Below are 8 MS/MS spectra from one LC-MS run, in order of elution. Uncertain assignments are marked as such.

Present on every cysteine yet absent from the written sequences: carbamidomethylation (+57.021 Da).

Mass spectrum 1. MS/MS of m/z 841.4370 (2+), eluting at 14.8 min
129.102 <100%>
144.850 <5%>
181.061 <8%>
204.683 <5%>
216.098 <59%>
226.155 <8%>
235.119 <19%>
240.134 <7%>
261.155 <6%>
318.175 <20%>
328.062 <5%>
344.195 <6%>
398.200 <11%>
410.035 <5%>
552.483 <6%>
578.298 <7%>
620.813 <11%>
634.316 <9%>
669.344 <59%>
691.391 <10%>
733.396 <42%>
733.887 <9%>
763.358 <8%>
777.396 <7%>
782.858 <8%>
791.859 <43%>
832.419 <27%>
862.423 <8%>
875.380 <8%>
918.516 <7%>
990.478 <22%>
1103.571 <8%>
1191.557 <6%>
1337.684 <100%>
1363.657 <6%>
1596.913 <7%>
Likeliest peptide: SQKPHIQVETSQGNK as its M+1 isotope
Confidence: very strong, 99%
Alternative assignments: none found
Explained intensity: 79%
Order not fixed by the main ion series: S1-Q2, T10-Q12, N14-K15
Ions assigned:
129.102 <100%> (y1-H2O)
144.850 <5%> (none)
181.061 <8%> (none)
204.683 <5%> (none)
216.098 <59%> (b2)
226.155 <8%> (internal KP)
235.119 <19%> (internal PH)
240.134 <7%> (none)
261.155 <6%> (y2)
318.175 <20%> (y3)
328.062 <5%> (none)
344.195 <6%> (b3)
398.200 <11%> (none)
410.035 <5%> (none)
552.483 <6%> (none)
578.298 <7%> (b5)
620.813 <11%> (y11²⁺)
634.316 <9%> (y6)
669.344 <59%> (y12²⁺)
691.391 <10%> (b6)
733.396 <42%> (y13²⁺)
733.887 <9%> (none)
763.358 <8%> (y7)
777.396 <7%> (none)
782.858 <8%> (none)
791.859 <43%> (none)
832.419 <27%> (p-NH3²⁺)
862.423 <8%> (y8)
875.380 <8%> (none)
918.516 <7%> (b8)
990.478 <22%> (y9)
1103.571 <8%> (y10)
1191.557 <6%> (none)
1337.684 <100%> (y12)
1363.657 <6%> (none)
1596.913 <7%> (none)

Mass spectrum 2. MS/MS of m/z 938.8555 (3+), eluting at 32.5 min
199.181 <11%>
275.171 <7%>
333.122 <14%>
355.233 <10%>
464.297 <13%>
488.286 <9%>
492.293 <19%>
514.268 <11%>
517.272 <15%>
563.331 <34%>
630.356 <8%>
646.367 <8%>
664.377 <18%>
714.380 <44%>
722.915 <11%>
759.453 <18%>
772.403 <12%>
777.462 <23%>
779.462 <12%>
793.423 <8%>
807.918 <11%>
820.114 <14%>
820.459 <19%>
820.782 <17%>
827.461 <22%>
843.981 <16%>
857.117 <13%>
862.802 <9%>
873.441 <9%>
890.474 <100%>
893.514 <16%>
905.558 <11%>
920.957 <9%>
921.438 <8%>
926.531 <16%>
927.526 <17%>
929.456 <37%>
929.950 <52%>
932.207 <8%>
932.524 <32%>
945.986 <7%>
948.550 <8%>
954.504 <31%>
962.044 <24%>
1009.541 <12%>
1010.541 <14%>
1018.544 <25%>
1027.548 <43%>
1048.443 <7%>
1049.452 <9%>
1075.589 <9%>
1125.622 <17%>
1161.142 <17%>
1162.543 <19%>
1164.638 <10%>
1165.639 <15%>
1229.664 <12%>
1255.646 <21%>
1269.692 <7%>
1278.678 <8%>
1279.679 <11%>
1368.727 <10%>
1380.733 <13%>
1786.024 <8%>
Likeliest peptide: LLQHATIKPVTNQIEVHPYLNQQK as its M+2 isotope
Confidence: very strong, 99%
Alternative assignments: none found
Explained intensity: 54%
Order not fixed by the main ion series: P9-Q13, N21-Q22, Q23-K24
Ions assigned:
199.181 <11%> (a2)
275.171 <7%> (y2)
333.122 <14%> (none)
355.233 <10%> (b3)
464.297 <13%> (a4)
488.286 <9%> (none)
492.293 <19%> (b4)
514.268 <11%> (y8²⁺)
517.272 <15%> (y4)
563.331 <34%> (b5)
630.356 <8%> (y5)
646.367 <8%> (b6-H2O)
664.377 <18%> (b6)
714.380 <44%> (none)
722.915 <11%> (b13²⁺)
759.453 <18%> (b7-H2O)
772.403 <12%> (none)
777.462 <23%> (b7)
779.462 <12%> (b14²⁺)
793.423 <8%> (y6)
807.918 <11%> (none)
820.114 <14%> (y21³⁺)
820.459 <19%> (none)
820.782 <17%> (none)
827.461 <22%> (none)
843.981 <16%> (b15²⁺)
857.117 <13%> (none)
862.802 <9%> (y22³⁺)
873.441 <9%> (y7-NH3)
890.474 <100%> (y7)
893.514 <16%> (b16²⁺)
905.558 <11%> (b8)
920.957 <9%> (none)
921.438 <8%> (none)
926.531 <16%> (none)
927.526 <17%> (none)
929.456 <37%> (none)
929.950 <52%> (none)
932.207 <8%> (none)
932.524 <32%> (none)
945.986 <7%> (y16-NH3²⁺)
948.550 <8%> (none)
954.504 <31%> (y16²⁺)
962.044 <24%> (b17²⁺)
1009.541 <12%> (y17-H2O²⁺)
1010.541 <14%> (none)
1018.544 <25%> (y17²⁺)
1027.548 <43%> (none)
1048.443 <7%> (none)
1049.452 <9%> (none)
1075.589 <9%> (none)
1125.622 <17%> (y19²⁺)
1161.142 <17%> (y20²⁺)
1162.543 <19%> (none)
1164.638 <10%> (none)
1165.639 <15%> (none)
1229.664 <12%> (y21²⁺)
1255.646 <21%> (y10)
1269.692 <7%> (b22²⁺)
1278.678 <8%> (none)
1279.679 <11%> (none)
1368.727 <10%> (y11)
1380.733 <13%> (none)
1786.024 <8%> (b16)

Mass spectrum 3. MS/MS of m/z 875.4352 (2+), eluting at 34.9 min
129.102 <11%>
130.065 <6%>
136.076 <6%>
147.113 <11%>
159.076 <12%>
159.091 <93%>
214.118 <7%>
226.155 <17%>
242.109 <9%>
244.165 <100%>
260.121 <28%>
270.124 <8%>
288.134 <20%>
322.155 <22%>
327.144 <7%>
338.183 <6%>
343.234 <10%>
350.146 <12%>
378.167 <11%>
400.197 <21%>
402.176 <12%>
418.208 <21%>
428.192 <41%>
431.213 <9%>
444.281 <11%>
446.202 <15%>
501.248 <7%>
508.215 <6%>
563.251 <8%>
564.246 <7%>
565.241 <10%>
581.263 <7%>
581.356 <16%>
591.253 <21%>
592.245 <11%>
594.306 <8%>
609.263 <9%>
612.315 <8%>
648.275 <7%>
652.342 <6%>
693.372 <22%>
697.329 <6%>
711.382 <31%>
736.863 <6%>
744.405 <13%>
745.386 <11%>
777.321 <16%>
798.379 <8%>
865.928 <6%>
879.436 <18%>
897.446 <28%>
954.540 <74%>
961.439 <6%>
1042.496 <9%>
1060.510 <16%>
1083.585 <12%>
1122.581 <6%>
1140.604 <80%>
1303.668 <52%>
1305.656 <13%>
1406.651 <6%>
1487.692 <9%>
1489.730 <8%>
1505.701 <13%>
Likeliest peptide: TGTWYGEPIYHTVPK as its M+1 isotope
Confidence: very strong, 99%
Alternative assignments: none found
Explained intensity: 75%
Order not fixed by the main ion series: T1-G2, P8-I9, Y10-H11
Ions assigned:
129.102 <11%> (y1-H2O)
130.065 <6%> (none)
136.076 <6%> (imm Y)
147.113 <11%> (y1)
159.076 <12%> (b2)
159.091 <93%> (imm W)
214.118 <7%> (none)
226.155 <17%> (y2-H2O)
242.109 <9%> (b3-H2O)
244.165 <100%> (y2)
260.121 <28%> (b3)
270.124 <8%> (internal TW-H2O)
288.134 <20%> (internal TW)
322.155 <22%> (none)
327.144 <7%> (none)
338.183 <6%> (internal HTV)
343.234 <10%> (y3)
350.146 <12%> (none)
378.167 <11%> (none)
400.197 <21%> (none)
402.176 <12%> (internal YHT)
418.208 <21%> (a4)
428.192 <41%> (b4-H2O)
431.213 <9%> (none)
444.281 <11%> (y4)
446.202 <15%> (b4)
501.248 <7%> (internal YHTV)
508.215 <6%> (internal GTWY)
563.251 <8%> (none)
564.246 <7%> (none)
565.241 <10%> (none)
581.263 <7%> (none)
581.356 <16%> (none)
591.253 <21%> (b5-H2O)
592.245 <11%> (none)
594.306 <8%> (none)
609.263 <9%> (b5)
612.315 <8%> (internal PIYHT)
648.275 <7%> (b6-H2O)
652.342 <6%> (y11²⁺)
693.372 <22%> (none)
697.329 <6%> (none)
711.382 <31%> (internal PIYHTV)
736.863 <6%> (y12-NH3²⁺)
744.405 <13%> (y6)
745.386 <11%> (y12²⁺)
777.321 <16%> (b7-H2O)
798.379 <8%> (none)
865.928 <6%> (p-H2O²⁺)
879.436 <18%> (none)
897.446 <28%> (none)
954.540 <74%> (y8)
961.439 <6%> (none)
1042.496 <9%> (none)
1060.510 <16%> (none)
1083.585 <12%> (y9)
1122.581 <6%> (y10-H2O)
1140.604 <80%> (y10)
1303.668 <52%> (y11)
1305.656 <13%> (none)
1406.651 <6%> (b12)
1487.692 <9%> (b13-H2O)
1489.730 <8%> (y12)
1505.701 <13%> (b13)

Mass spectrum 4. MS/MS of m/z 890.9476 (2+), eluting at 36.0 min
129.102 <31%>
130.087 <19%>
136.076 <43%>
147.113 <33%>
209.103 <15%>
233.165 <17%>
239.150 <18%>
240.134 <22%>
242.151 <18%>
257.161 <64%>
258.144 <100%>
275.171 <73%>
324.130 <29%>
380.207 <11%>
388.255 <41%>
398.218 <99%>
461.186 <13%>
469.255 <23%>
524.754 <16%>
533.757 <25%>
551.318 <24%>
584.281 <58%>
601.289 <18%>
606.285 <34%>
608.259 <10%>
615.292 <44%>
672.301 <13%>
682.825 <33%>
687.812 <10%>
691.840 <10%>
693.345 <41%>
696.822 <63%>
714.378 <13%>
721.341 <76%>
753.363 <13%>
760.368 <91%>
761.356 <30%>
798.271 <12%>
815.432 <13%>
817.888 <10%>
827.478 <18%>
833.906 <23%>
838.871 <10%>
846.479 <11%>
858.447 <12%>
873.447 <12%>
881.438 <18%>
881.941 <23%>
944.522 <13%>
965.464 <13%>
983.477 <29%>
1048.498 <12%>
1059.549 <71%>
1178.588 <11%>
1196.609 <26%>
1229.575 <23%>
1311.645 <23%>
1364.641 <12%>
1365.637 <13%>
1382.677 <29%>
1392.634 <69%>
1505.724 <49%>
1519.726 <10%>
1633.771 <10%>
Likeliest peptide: IFHADHPFTYYIQK as its M+1 isotope
Confidence: very strong, 99%
Alternative assignments: none found
Explained intensity: 86%
Order not fixed by the main ion series: P7-F8
Ions assigned:
129.102 <31%> (y1-H2O)
130.087 <19%> (y1-NH3)
136.076 <43%> (imm Y)
147.113 <33%> (y1)
209.103 <15%> (internal HA)
233.165 <17%> (a2)
239.150 <18%> (none)
240.134 <22%> (none)
242.151 <18%> (internal IQ)
257.161 <64%> (y2-H2O)
258.144 <100%> (y2-NH3)
275.171 <73%> (y2)
324.130 <29%> (internal HAD)
380.207 <11%> (b3-H2O)
388.255 <41%> (y3)
398.218 <99%> (b3)
461.186 <13%> (internal HADH)
469.255 <23%> (b4)
524.754 <16%> (b9-H2O²⁺)
533.757 <25%> (b9²⁺)
551.318 <24%> (y4)
584.281 <58%> (b5)
601.289 <18%> (none)
606.285 <34%> (b10-H2O²⁺)
608.259 <10%> (none)
615.292 <44%> (b10²⁺)
672.301 <13%> (internal PFTYY)
682.825 <33%> (none)
687.812 <10%> (b11-H2O²⁺)
691.840 <10%> (y11²⁺)
693.345 <41%> (a6)
696.822 <63%> (b11²⁺)
714.378 <13%> (y5)
721.341 <76%> (b6)
753.363 <13%> (b12²⁺)
760.368 <91%> (y12²⁺)
761.356 <30%> (none)
798.271 <12%> (none)
815.432 <13%> (y6)
817.888 <10%> (none)
827.478 <18%> (none)
833.906 <23%> (y13²⁺)
838.871 <10%> (none)
846.479 <11%> (none)
858.447 <12%> (none)
873.447 <12%> (none)
881.438 <18%> (p-H2O²⁺)
881.941 <23%> (p-NH3²⁺)
944.522 <13%> (none)
965.464 <13%> (b8)
983.477 <29%> (none)
1048.498 <12%> (b9-H2O)
1059.549 <71%> (y8)
1178.588 <11%> (y9-H2O)
1196.609 <26%> (y9)
1229.575 <23%> (b10)
1311.645 <23%> (y10)
1364.641 <12%> (a11)
1365.637 <13%> (y11-NH3)
1382.677 <29%> (y11)
1392.634 <69%> (b11)
1505.724 <49%> (b12)
1519.726 <10%> (y12)
1633.771 <10%> (b13)

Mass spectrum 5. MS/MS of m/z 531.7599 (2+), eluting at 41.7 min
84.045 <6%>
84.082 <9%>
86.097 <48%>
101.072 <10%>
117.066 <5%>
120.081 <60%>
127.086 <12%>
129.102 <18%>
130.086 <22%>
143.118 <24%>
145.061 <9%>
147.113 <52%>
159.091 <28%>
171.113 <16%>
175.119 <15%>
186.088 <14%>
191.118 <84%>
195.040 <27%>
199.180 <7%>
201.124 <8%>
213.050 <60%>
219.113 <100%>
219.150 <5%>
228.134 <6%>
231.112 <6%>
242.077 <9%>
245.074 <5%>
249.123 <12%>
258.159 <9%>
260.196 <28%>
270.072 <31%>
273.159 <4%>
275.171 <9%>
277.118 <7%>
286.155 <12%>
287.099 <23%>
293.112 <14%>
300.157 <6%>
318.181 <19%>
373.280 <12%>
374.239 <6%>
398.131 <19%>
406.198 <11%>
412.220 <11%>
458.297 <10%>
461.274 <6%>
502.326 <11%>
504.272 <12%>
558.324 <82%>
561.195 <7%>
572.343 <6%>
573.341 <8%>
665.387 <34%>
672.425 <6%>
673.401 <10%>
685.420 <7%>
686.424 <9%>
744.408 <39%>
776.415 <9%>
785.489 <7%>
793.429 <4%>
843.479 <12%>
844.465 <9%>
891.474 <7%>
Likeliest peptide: DN(-nh3)GQYEIIK
Confidence: moderate, 65%
Alternative assignments: DNGQ(-nh3)YEIIK (very weak, 5%); none of these (very weak, 30%)
Positional isomers that this scan does not fully resolve.
Ions assigned, assuming the first:
84.045 <6%> (imm E-H2O)
84.082 <9%> (imm K-NH3)
86.097 <48%> (imm L/I)
101.072 <10%> (imm Q)
117.066 <5%> (none)
120.081 <60%> (none)
127.086 <12%> (none)
129.102 <18%> (y1-H2O)
130.086 <22%> (y1-NH3)
143.118 <24%> (none)
145.061 <9%> (none)
147.113 <52%> (y1)
159.091 <28%> (none)
171.113 <16%> (none)
175.119 <15%> (none)
186.088 <14%> (none)
191.118 <84%> (none)
195.040 <27%> (b2-H2O)
199.180 <7%> (none)
201.124 <8%> (none)
213.050 <60%> (b2)
219.113 <100%> (none)
219.150 <5%> (none)
228.134 <6%> (none)
231.112 <6%> (none)
242.077 <9%> (a3)
245.074 <5%> (none)
249.123 <12%> (none)
258.159 <9%> (none)
260.196 <28%> (y2)
270.072 <31%> (b3)
273.159 <4%> (none)
275.171 <9%> (none)
277.118 <7%> (none)
286.155 <12%> (none)
287.099 <23%> (none)
293.112 <14%> (none)
300.157 <6%> (none)
318.181 <19%> (none)
373.280 <12%> (y3)
374.239 <6%> (none)
398.131 <19%> (b4)
406.198 <11%> (internal YEI)
412.220 <11%> (none)
458.297 <10%> (none)
461.274 <6%> (none)
502.326 <11%> (y4)
504.272 <12%> (none)
558.324 <82%> (none)
561.195 <7%> (b5)
572.343 <6%> (none)
573.341 <8%> (none)
665.387 <34%> (y5)
672.425 <6%> (none)
673.401 <10%> (none)
685.420 <7%> (none)
686.424 <9%> (none)
744.408 <39%> (none)
776.415 <9%> (y6-NH3)
785.489 <7%> (none)
793.429 <4%> (none)
843.479 <12%> (none)
844.465 <9%> (none)
891.474 <7%> (none)

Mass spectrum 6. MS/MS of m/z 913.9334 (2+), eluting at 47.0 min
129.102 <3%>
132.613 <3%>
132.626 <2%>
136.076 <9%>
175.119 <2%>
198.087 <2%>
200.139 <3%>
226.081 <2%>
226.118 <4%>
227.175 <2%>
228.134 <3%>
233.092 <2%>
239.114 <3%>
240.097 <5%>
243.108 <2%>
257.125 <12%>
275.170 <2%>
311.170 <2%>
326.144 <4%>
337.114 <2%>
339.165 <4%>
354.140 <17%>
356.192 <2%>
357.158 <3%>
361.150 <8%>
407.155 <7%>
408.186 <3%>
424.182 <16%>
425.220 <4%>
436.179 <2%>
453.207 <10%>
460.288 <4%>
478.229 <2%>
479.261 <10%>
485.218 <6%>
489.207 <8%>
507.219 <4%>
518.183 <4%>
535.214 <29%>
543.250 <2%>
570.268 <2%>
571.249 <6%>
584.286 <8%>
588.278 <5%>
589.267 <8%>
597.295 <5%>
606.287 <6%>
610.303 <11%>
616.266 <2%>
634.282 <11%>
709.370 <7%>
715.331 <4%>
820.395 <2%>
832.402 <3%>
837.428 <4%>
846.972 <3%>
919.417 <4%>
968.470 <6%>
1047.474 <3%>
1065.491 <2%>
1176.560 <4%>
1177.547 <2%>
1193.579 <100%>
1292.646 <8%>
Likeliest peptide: YS(fo)QQVPQMQVMGFQK
Confidence: weak, 50%
Alternative assignments: (fo)-YSQQVPQMQVMGFQK (very weak, 20%); none of these (very weak, 30%)
Positional isomers that this scan does not fully resolve.
Ions assigned, assuming the first:
129.102 <3%> (y1-H2O)
132.613 <3%> (none)
132.626 <2%> (none)
136.076 <9%> (imm Y)
175.119 <2%> (none)
198.087 <2%> (none)
200.139 <3%> (internal QV-CO)
226.081 <2%> (none)
226.118 <4%> (internal PQ)
227.175 <2%> (none)
228.134 <3%> (internal QV)
233.092 <2%> (none)
239.114 <3%> (none)
240.097 <5%> (none)
243.108 <2%> (none)
257.125 <12%> (internal QQ)
275.170 <2%> (y2)
311.170 <2%> (none)
326.144 <4%> (none)
337.114 <2%> (none)
339.165 <4%> (none)
354.140 <17%> (none)
356.192 <2%> (internal QQV)
357.158 <3%> (internal PQM)
361.150 <8%> (none)
407.155 <7%> (b3)
408.186 <3%> (none)
424.182 <16%> (none)
425.220 <4%> (none)
436.179 <2%> (none)
453.207 <10%> (none)
460.288 <4%> (none)
478.229 <2%> (none)
479.261 <10%> (y4)
485.218 <6%> (internal PQMQ)
489.207 <8%> (none)
507.219 <4%> (a4)
518.183 <4%> (b4-NH3)
535.214 <29%> (b4)
543.250 <2%> (none)
570.268 <2%> (none)
571.249 <6%> (none)
584.286 <8%> (internal PQMQV)
588.278 <5%> (none)
589.267 <8%> (none)
597.295 <5%> (y10²⁺)
606.287 <6%> (a5)
610.303 <11%> (y5)
616.266 <2%> (b5-H2O)
634.282 <11%> (b5)
709.370 <7%> (y6)
715.331 <4%> (internal PQMQVM)
820.395 <2%> (y7-NH3)
832.402 <3%> (y14²⁺)
837.428 <4%> (y7)
846.972 <3%> (none)
919.417 <4%> (none)
968.470 <6%> (y8)
1047.474 <3%> (none)
1065.491 <2%> (none)
1176.560 <4%> (y10-NH3)
1177.547 <2%> (none)
1193.579 <100%> (y10)
1292.646 <8%> (y11)

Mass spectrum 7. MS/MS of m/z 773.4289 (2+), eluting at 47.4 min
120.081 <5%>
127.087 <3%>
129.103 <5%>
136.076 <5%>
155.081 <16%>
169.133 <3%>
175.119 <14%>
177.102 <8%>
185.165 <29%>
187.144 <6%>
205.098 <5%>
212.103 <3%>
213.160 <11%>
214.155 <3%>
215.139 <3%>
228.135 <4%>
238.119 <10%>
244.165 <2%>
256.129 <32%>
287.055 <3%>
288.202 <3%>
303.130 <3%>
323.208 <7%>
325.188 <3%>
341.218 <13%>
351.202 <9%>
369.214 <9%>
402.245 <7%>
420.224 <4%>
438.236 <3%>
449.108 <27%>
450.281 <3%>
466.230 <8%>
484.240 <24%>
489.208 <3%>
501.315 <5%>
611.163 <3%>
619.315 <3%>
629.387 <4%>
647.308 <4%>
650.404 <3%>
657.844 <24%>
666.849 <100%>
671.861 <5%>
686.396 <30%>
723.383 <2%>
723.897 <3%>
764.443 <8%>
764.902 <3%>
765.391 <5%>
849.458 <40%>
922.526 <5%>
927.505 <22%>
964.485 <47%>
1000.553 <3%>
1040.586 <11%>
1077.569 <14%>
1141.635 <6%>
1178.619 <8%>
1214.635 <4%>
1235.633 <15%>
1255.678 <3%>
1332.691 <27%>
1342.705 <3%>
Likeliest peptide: VIPGTIDYGQVNIR as its M+1 isotope
Confidence: very strong, 99%
Alternative assignments: none found
Explained intensity: 69%
Order not fixed by the main ion series: V1-I2, G9-Q10
Ions assigned:
120.081 <5%> (none)
127.087 <3%> (internal PG-CO)
129.103 <5%> (none)
136.076 <5%> (imm Y)
155.081 <16%> (internal PG)
169.133 <3%> (none)
175.119 <14%> (y1)
177.102 <8%> (none)
185.165 <29%> (a2)
187.144 <6%> (internal TI-CO)
205.098 <5%> (none)
212.103 <3%> (none)
213.160 <11%> (b2)
214.155 <3%> (none)
215.139 <3%> (internal TI)
228.135 <4%> (internal QV)
238.119 <10%> (internal PGT-H2O)
244.165 <2%> (none)
256.129 <32%> (internal PGT)
287.055 <3%> (none)
288.202 <3%> (y2)
303.130 <3%> (none)
323.208 <7%> (none)
325.188 <3%> (none)
341.218 <13%> (none)
351.202 <9%> (none)
369.214 <9%> (internal IPGT)
402.245 <7%> (y3)
420.224 <4%> (none)
438.236 <3%> (none)
449.108 <27%> (none)
450.281 <3%> (none)
466.230 <8%> (none)
484.240 <24%> (internal PGTID)
489.208 <3%> (none)
501.315 <5%> (y4)
611.163 <3%> (none)
619.315 <3%> (none)
629.387 <4%> (none)
647.308 <4%> (internal PGTIDY)
650.404 <3%> (none)
657.844 <24%> (y12-H2O²⁺)
666.849 <100%> (y12²⁺)
671.861 <5%> (none)
686.396 <30%> (y6)
723.383 <2%> (none)
723.897 <3%> (none)
764.443 <8%> (none)
764.902 <3%> (none)
765.391 <5%> (none)
849.458 <40%> (y7)
922.526 <5%> (none)
927.505 <22%> (none)
964.485 <47%> (y8)
1000.553 <3%> (none)
1040.586 <11%> (none)
1077.569 <14%> (y9)
1141.635 <6%> (none)
1178.619 <8%> (y10)
1214.635 <4%> (none)
1235.633 <15%> (y11)
1255.678 <3%> (none)
1332.691 <27%> (y12)
1342.705 <3%> (none)

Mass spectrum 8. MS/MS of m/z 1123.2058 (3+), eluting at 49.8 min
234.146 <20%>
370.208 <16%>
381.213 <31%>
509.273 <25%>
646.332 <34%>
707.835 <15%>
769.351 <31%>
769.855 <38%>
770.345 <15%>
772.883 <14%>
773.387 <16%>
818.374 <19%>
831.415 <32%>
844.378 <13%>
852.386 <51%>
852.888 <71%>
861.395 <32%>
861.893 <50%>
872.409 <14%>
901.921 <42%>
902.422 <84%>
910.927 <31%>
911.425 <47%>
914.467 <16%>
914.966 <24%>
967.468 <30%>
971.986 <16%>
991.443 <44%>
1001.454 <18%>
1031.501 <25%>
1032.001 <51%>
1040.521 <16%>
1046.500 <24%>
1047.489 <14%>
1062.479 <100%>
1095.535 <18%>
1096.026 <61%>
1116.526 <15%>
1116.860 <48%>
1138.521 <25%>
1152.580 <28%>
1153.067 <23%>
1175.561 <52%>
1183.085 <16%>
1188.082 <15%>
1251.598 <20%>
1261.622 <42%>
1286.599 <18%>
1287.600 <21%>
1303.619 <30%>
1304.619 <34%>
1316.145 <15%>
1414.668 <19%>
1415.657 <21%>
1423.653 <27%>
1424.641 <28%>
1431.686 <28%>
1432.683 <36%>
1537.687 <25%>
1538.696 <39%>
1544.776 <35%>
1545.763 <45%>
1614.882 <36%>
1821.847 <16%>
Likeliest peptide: IDLTYEHEHLGDN(deam)PSVLQQIACGQHQFSK as its M+2 isotope
Confidence: weak, 40%
Alternative assignments: IDLTYEHEHLGDNPSVLQQIACGQHQFSK as its M+3 isotope (very weak, 30%); IDLTYEHEHLGDNPSVLQQ(deam)IACGQHQFSK as its M+2 isotope (very weak, 10%); IDLTYEHEHLGDNPSVLQ(deam)QIACGQHQFSK as its M+2 isotope (very weak, 10%)
The extra dalton could be deamidation or an isotope peak.
Ions assigned, assuming the first:
234.146 <20%> (y2)
370.208 <16%> (internal LQQ)
381.213 <31%> (y3)
509.273 <25%> (y4)
646.332 <34%> (y5)
707.835 <15%> (y12-NH3²⁺)
769.351 <31%> (none)
769.855 <38%> (b13²⁺)
770.345 <15%> (none)
772.883 <14%> (y13²⁺)
773.387 <16%> (y13²⁺ M+1)
818.374 <19%> (b14²⁺)
831.415 <32%> (y7)
844.378 <13%> (none)
852.386 <51%> (none)
852.888 <71%> (b15-H2O²⁺)
861.395 <32%> (none)
861.893 <50%> (b15²⁺)
872.409 <14%> (b7)
901.921 <42%> (none)
902.422 <84%> (b16-H2O²⁺)
910.927 <31%> (none)
911.425 <47%> (b16²⁺)
914.467 <16%> (y16²⁺)
914.966 <24%> (y16²⁺ M+1)
967.468 <30%> (none)
971.986 <16%> (y17²⁺)
991.443 <44%> (y8)
1001.454 <18%> (b8)
1031.501 <25%> (none)
1032.001 <51%> (b18²⁺)
1040.521 <16%> (none)
1046.500 <24%> (y27³⁺)
1047.489 <14%> (none)
1062.479 <100%> (y9)
1095.535 <18%> (none)
1096.026 <61%> (b19²⁺)
1116.526 <15%> (p-H2O³⁺)
1116.860 <48%> (p-NH3³⁺)
1138.521 <25%> (b9)
1152.580 <28%> (b20²⁺)
1153.067 <23%> (none)
1175.561 <52%> (y10)
1183.085 <16%> (y21²⁺)
1188.082 <15%> (b21²⁺)
1251.598 <20%> (b10)
1261.622 <42%> (none)
1286.599 <18%> (y11-NH3)
1287.600 <21%> (b23-H2O²⁺)
1303.619 <30%> (y11)
1304.619 <34%> (y11 M+1)
1316.145 <15%> (y23²⁺)
1414.668 <19%> (y12-NH3)
1415.657 <21%> (none)
1423.653 <27%> (b12)
1424.641 <28%> (none)
1431.686 <28%> (y12)
1432.683 <36%> (y12 M+1)
1537.687 <25%> (none)
1538.696 <39%> (b13)
1544.776 <35%> (y13)
1545.763 <45%> (none)
1614.882 <36%> (none)
1821.847 <16%> (b16)

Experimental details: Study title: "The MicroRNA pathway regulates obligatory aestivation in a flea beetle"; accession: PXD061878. The origin of the sample is Psylliodes chrysocephalus. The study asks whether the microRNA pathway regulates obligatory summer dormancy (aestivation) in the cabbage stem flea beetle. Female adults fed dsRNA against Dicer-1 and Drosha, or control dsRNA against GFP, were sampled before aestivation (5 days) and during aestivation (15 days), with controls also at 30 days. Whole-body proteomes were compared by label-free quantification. Whole bodies of four females pooled, urea/thiourea extraction, chloroform/methanol precipitation, trypsin digestion in RapiGest, C18 StageTip cleanup; nano-LC reversed phase on Q Exactive HF, data-dependent top-10 HCD, label-free quantification in MaxQuant. Conditions of this sample: material: whole body, adult females (pool of 4). Digestion of the proteins employed trypsin. Which fragmentation method? HCD.